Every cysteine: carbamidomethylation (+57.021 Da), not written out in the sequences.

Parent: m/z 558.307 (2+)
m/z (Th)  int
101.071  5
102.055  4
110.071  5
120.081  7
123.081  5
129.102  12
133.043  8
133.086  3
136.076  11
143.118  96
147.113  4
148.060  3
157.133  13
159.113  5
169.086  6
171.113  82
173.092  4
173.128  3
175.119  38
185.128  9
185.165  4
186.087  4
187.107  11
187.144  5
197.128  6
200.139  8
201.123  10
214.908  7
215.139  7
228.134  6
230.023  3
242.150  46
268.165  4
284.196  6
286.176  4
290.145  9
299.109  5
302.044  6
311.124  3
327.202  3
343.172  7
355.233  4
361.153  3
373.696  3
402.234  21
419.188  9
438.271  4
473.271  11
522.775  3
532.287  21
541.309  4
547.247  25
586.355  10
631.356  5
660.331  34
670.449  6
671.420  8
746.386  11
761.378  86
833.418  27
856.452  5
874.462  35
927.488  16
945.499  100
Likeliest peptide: AVALTLQEDR
Estimated probability: 0.99
PTMs: none
Chemical formula: C47H82N14O17
Calculated monoisotopic mass: 1114.5982 Da
Intensity explained: 69%
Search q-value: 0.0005
Protein match: Protein PAXX (PAXX, Q9BUH6)
Neutral mass: 1114.599 Da
Specificity: one end was not made by the enzyme
Fragment assignments:
ion	m/z
y1	175.119
y2	290.145
y3	419.188
y4	547.247
y5	660.331
y6	761.378
y7	874.462
y8	945.499
b2	171.113
b3	242.150
b4	355.233
y7-18	856.452
y8-18	927.488
b5-18	438.271
a2	143.118
int. AL-28	157.133
int. AL	185.128
int. LT-28	187.144
int. LT-18	197.128
int. LT	215.139
int. ALT-18	268.165
int. VAL	284.196
int. ALT	286.176
Q immonium	101.071
E immonium	102.055

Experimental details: Sample origin: Homo sapiens. The sample: strain: U2OS; material: cell lysate pull-down (bound fraction); extract: nanotrap immunoprecipitation. Digestion: trypsin. Spectra were acquired on Q Exactive HF. Fragment m/z values are singly charged equivalents where a charge could be assigned, and as recorded otherwise.